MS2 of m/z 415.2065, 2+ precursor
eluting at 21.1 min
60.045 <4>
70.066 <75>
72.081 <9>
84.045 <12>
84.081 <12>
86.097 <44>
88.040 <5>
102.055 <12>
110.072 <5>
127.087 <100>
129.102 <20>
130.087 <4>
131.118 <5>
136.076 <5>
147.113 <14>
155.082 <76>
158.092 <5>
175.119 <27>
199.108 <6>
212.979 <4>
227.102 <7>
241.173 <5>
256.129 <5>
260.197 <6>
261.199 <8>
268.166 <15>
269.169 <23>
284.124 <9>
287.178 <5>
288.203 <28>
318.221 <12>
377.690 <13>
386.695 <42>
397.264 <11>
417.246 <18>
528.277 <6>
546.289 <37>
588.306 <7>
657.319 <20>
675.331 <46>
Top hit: GPEEELR
Chance of being right: 99%
PTMs: none; Chemical formula: C34H56N10O14; Intensity explained: 77%; Backbone bonds with an ion: 6 of 6; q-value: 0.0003; Residues whose order the peaks leave open: none
Identified fragments:
60.045 <4> ?
70.066 <75> immonium P
72.081 <9> ?
84.045 <12> immonium E-H2O
84.081 <12> ?
86.097 <44> immonium L/I
88.040 <5> ?
102.055 <12> immonium E
110.072 <5> ?
127.087 <100> a2
129.102 <20> ?
130.087 <4> ?
131.118 <5> ?
136.076 <5> ?
147.113 <14> ?
155.082 <76> b2
158.092 <5> y1-NH3
175.119 <27> y1
199.108 <6> internal PE-CO
212.979 <4> ?
227.102 <7> internal PE
241.173 <5> ?
256.129 <5> a3
260.197 <6> ?
261.199 <8> ?
268.166 <15> ?
269.169 <23> ?
284.124 <9> b3
287.178 <5> ?
288.203 <28> y2
318.221 <12> ?
377.690 <13> y6-H2O++
386.695 <42> y6++
397.264 <11> ?
417.246 <18> y3
528.277 <6> y4-H2O
546.289 <37> y4
588.306 <7> ?
657.319 <20> y5-H2O
675.331 <46> y5

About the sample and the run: Organism: Bos taurus. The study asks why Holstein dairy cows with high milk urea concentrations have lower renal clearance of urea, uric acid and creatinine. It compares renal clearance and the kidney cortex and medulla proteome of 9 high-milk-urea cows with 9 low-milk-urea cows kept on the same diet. Conditions of this sample: strain: German Holstein; material: kidney cortex and medulla; medium: total mixed ration, 15% crude protein. For digestion, trypsin was used. Mass spectrometer used: Q Exactive HF.